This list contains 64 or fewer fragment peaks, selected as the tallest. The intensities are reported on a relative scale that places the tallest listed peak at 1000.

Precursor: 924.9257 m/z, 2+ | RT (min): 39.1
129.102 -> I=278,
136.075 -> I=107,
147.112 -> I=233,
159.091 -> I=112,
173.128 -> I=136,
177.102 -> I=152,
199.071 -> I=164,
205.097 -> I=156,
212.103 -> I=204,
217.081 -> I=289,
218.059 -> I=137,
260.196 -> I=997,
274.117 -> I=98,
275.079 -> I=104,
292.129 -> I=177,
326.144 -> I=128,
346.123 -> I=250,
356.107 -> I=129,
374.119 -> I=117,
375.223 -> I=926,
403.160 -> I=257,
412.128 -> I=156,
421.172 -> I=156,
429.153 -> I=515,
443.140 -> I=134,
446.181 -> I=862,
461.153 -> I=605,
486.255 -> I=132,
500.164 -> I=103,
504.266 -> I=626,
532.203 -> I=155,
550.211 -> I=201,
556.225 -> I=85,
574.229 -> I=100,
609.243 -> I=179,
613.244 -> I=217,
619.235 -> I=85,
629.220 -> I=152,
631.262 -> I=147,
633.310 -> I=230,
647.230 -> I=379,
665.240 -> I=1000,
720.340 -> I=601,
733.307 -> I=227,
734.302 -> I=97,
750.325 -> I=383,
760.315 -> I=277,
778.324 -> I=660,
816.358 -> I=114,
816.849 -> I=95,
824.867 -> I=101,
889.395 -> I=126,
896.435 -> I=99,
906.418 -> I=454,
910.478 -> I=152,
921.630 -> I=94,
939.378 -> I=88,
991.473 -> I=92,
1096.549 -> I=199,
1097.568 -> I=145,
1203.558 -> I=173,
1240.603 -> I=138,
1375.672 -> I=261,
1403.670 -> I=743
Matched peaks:
446.181: y4
1403.670: b12
429.153: y4-NH3
1375.672: a12
1096.549: b9
609.243: y5
910.478: b8
1240.603: b11
218.059: y2-NH3
173.128: a2
326.144: internal PNN
816.358: y14-NH3++
159.091: imm(W)
136.075: imm(Y)
824.867: y14++
939.378: y8
Peptide candidates: {"SLPDNRNIWGSYPNNC-[-0.9840]": "90%"}
Elemental formula: C79H117N25O25S; Error: -0.3 ppm; Cleavages seen: 5 of 15; Precursor neutral mass: 1847.837 Da

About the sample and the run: The sample: organism: Tityus metuendus; material: crude soluble venom; extract: multi-enzymatic limited digestion (trypsin, Glu-C, chymotrypsin); method: nanoLC-MS/MS, Q Exactive Plus, positive mode, DDA Top12. Fragmentation technique: HCD.